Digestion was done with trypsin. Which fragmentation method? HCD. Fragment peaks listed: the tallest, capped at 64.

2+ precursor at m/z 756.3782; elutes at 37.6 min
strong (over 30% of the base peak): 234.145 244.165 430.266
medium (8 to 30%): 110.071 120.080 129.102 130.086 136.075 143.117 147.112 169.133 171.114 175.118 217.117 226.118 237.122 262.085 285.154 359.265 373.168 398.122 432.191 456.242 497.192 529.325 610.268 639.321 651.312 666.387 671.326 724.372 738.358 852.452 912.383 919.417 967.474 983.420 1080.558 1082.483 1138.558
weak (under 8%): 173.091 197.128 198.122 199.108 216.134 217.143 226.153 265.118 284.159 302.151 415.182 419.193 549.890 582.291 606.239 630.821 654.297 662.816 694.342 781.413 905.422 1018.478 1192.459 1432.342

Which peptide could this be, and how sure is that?
- AVNM(+15.99)LDADHVPVSK - almost certain, 99%

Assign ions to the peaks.
110.071 = immonium H; 129.102 = y1-H2O; 130.086 = y1-NH3; 143.117 = a2; 147.112 = y1; 169.133 = int(VP-CO); 171.114 = b2; 197.128 = int(VP); 216.134 = y2-H2O; 217.117 = y2-NH3; 234.145 = y2; 262.085 = int(NM(+15.99)); 284.159 = int(PVS); 285.154 = b3; 415.182 = int(LDAD); 430.266 = y4; 432.191 = b4; 529.325 = y5; 639.321 = y12-CH4SO++; 662.816 = y12-NH3++; 666.387 = y6; 671.326 = y12++; 724.372 = p-CH4SO++; 781.413 = y7; 852.452 = y8; 919.417 = b9-CH4SO; 967.474 = y9; 983.420 = b9; 1080.558 = y10; 1082.483 = b10